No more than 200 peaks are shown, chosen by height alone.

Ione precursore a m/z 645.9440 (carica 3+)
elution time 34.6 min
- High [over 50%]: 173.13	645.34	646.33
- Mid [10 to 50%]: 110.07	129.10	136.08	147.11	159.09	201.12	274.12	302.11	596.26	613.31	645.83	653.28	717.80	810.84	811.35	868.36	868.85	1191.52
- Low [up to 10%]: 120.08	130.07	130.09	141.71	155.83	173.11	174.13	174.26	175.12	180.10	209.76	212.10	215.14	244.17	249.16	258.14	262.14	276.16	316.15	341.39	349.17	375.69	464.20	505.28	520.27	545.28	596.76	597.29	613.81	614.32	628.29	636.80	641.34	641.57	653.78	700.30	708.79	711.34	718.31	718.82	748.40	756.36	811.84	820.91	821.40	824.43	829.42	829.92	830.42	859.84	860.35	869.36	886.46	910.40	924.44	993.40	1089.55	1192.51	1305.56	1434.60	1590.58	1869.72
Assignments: 147.11 = y1 +K; 262.14 = y2 +D; 349.17 = y3 +S; 464.20 = y4 +D; 1191.52 = y10; 596.26 = y10++; 1305.56 = y11 +N; 653.28 = y11++; 1434.60 = y12 +E; 717.80 = y12++; 810.84 = y13++ +W; 868.36 = y14++ +D; 201.12 = b2 +SL; 316.15 = b3 +D; 129.10 = y1-H2O; 130.09 = y1-NH3; 708.79 = y12-H2O++; 859.84 = y14-NH3++; 173.13 = a2; 212.10 = internal NP; 274.12 = internal DW-CO; 302.11 = internal DW; 159.09 = imm. W; 174.13 = a2 iso1; 596.76 = y10++ iso1; 653.78 = y11++ iso1; 868.85 = y14++ iso1; 869.36 = y14++ iso2
Hits:
- SLDWENPTEREDDSDK, 99%
Modified residues: none
Formula: C79H118N22O35
Precursor mass error: -1.5 ppm
Explained intensity: 50%
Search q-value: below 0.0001
Observed mass: 1934.810 Da
Residues whose order the peaks leave open: S1-L2, P7-D12

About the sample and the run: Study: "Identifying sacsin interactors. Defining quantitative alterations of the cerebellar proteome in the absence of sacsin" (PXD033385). Organisms in this study: Homo sapiens and Mus musculus. Sample conditions: strain: C57BL/6; material: cerebellum; genotype: Sacs knockout; extract: whole tissue lysate (8 M urea); method: Orbitrap Exploris 480. Digestion was done with trypsin. Spectra were acquired by HCD fragmentation.